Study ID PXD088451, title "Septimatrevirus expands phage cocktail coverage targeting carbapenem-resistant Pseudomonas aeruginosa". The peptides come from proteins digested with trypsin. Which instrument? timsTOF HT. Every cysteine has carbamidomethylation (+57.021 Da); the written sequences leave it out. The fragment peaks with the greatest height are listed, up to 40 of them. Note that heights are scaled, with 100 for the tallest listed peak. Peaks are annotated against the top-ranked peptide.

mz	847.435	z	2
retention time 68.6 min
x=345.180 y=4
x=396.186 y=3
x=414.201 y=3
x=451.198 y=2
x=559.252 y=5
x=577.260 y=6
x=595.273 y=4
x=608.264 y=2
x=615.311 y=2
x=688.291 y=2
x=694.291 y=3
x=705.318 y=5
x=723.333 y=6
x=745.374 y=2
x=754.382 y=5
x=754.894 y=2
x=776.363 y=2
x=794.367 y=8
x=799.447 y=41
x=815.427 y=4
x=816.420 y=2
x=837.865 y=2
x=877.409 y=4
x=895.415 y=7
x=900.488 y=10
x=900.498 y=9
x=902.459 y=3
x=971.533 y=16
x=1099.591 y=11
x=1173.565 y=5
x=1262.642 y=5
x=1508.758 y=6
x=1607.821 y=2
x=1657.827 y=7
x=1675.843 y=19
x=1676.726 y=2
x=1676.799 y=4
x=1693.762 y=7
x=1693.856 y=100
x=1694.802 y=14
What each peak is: y6 at 799.447, y7 +T at 900.498, y8 +A at 971.533, y9 +Q at 1099.591, y13^2 at 754.382, b4 at 345.180, b6 +SY at 595.273, b7 +Q at 723.333, b8 +A at 794.367, b9 +T at 895.415, y13-18^2 at 745.374, b5-18 at 414.201, b6-18 at 577.260, b7-18 at 705.318, b8-18 at 776.363, b9-18 at 877.409, p at 1693.856
Leading candidate: SVGTSYQATPEWVLR - confident, 99%
Mods: none
Explained intensity: 67%
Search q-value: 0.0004
Precursor neutral mass: 1692.855 Da
Termini: one end was not made by the enzyme